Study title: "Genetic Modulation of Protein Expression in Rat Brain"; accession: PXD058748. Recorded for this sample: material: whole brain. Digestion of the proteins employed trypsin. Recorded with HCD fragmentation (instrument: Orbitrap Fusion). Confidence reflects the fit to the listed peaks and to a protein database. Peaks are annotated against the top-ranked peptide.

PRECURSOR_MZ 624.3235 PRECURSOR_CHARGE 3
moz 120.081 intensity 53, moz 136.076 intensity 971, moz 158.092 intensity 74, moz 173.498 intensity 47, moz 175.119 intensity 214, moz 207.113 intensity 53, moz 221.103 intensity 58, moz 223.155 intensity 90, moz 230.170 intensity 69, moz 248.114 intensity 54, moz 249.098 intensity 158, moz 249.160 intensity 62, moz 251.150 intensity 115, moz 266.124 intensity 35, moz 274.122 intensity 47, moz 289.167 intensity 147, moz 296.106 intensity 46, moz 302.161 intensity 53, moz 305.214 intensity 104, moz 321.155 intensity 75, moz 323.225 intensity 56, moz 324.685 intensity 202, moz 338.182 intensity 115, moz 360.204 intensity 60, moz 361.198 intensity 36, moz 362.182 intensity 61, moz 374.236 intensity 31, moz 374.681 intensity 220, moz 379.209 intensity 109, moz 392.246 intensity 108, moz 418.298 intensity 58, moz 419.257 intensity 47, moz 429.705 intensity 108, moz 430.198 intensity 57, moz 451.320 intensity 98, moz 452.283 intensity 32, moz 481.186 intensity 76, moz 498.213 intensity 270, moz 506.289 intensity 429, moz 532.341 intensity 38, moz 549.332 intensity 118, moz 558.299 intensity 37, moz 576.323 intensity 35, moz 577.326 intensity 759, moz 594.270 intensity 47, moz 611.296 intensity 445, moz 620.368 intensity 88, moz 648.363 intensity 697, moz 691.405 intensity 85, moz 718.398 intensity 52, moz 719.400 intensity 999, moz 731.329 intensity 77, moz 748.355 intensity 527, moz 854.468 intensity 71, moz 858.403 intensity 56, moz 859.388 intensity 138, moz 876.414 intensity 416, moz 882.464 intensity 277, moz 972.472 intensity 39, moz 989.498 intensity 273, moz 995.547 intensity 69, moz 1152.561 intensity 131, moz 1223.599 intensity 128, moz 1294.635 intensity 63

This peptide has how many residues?
It contains 13 residues.

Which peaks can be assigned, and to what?
m/z 175.119: y1
m/z 338.182: y2
m/z 498.213: y3
m/z 611.296: y4
m/z 748.355: y5
m/z 374.681: y5^2
m/z 876.414: y6
m/z 989.498: y7
m/z 1152.561: y8
m/z 1223.599: y9
m/z 1294.635: y10
m/z 392.246: b1
m/z 506.289: b2
m/z 577.326: b3
m/z 648.363: b4
m/z 719.400: b5
m/z 882.464: b6
m/z 995.547: b7
m/z 158.092: y1-17
m/z 321.155: y2-17
m/z 481.186: y3-17
m/z 594.270: y4-17
m/z 731.329: y5-17
m/z 859.388: y6-17
m/z 430.198: y6-17^2
m/z 972.472: y7-17
m/z 549.332: a3
m/z 620.368: a4
m/z 691.405: a5
m/z 854.468: a6
m/z 223.155: internal HL-28
m/z 251.150: internal HL
m/z 266.124: internal QH
m/z 274.122: internal LC[Carbamidomethyl]
m/z 379.209: internal LQH
m/z 136.076: immonium Y
m/z 305.214: intact tag

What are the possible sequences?
[TMTpro]-SNAAAYLQHLC[Carbamidomethyl]YR, probability 0.99

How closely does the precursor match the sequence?
Expected m/z 624.3233; deviation +0.3 ppm.